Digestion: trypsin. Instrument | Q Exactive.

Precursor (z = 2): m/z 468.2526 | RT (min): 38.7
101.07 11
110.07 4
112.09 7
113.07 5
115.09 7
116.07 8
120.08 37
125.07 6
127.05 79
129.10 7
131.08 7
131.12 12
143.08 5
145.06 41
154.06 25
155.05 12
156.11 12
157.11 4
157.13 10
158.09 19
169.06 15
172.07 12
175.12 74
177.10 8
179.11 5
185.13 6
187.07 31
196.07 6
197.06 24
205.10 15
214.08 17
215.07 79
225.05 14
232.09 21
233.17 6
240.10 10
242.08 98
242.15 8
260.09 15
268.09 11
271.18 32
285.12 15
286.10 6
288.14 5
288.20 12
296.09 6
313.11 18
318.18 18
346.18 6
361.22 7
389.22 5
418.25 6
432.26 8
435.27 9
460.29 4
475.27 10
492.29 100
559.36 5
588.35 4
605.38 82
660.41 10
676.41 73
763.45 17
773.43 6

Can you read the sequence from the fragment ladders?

Precursor m/z = 468.2526, charge = 2+, neutral mass = 934.491 Da.

In the y series, reading runs from the C-terminus and begins at water plus a proton (19.018):
y1 175.12: +156.10 = R
y2 288.20: +113.08 = L/I
y3 435.27: +147.07 = F
y4 492.29: +57.02 = G
y5 605.38: +113.09 = L/I
y6 676.41: +71.03 = A
y7 763.45: +87.04 = S
Interval from the last y ion to the full peptide (MH+): 172.05 = D with the terminal +57.02

Calculated mass 934.487 Da; matched peptide [Carbamidomethyl]-DSALGFLR. Note that the steps do not separate L from I.

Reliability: 0.85
Not ruled out: D[Carbamidomethyl]SALGFLR, 0.05
Fragment assignments (top candidate): 112.09 is imm. R-17, 120.08 is imm. F, 145.06 is a1, 157.11 is y1-18, 157.13 is internal AL-28, 158.09 is y1-17, 175.12 is y1, 177.10 is internal GF-28, 185.13 is internal AL, 205.10 is internal GF, 232.09 is a2, 242.08 is b2-18, 242.15 is internal ALG, 260.09 is b2, 271.18 is y2-17, 288.20 is y2, 313.11 is b3-18, 318.18 is internal LGF, 389.22 is internal ALGF, 418.25 is y3-17, 435.27 is y3, 475.27 is y4-17, 492.29 is y4, 588.35 is y5-17, 605.38 is y5, 676.41 is y6, 763.45 is y7